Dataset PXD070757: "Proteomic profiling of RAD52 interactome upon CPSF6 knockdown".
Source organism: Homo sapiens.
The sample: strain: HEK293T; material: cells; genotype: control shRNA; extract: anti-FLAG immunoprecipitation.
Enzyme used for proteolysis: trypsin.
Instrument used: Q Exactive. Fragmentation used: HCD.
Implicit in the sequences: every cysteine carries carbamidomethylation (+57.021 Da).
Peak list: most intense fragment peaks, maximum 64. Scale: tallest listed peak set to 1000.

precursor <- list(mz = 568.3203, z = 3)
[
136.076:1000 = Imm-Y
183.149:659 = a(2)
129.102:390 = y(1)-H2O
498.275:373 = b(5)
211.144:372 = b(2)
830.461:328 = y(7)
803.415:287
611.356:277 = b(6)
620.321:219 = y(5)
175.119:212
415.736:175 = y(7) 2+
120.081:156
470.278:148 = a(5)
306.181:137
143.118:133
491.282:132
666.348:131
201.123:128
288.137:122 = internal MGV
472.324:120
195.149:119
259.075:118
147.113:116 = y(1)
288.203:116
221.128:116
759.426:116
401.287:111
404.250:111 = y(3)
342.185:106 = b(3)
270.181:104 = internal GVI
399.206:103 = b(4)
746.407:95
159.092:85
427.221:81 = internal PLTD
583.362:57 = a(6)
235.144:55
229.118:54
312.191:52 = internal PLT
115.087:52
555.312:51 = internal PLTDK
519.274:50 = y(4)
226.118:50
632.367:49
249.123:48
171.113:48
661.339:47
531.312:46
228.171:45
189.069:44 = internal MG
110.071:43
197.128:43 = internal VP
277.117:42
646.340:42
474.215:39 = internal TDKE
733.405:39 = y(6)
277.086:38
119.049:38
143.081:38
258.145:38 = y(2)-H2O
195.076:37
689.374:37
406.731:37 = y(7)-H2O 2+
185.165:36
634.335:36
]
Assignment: PLMGVIYVPLTDKEK, 99%
Calculated monoisotopic mass: 1701.9375 Da
Mass error: +0.9 ppm
Share of listed intensity explained: 62%
Cleavages seen: 11 of 14
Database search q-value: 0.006
Protein match: Protein-L-isoaspartate(D-aspartate) O-methyltransferase (PCMT1, P22061)
Protein's organism: Homo sapiens
Measured neutral mass: 1701.939 Da
Order taken from the database: P1-L2, Y7-V8, K13-E14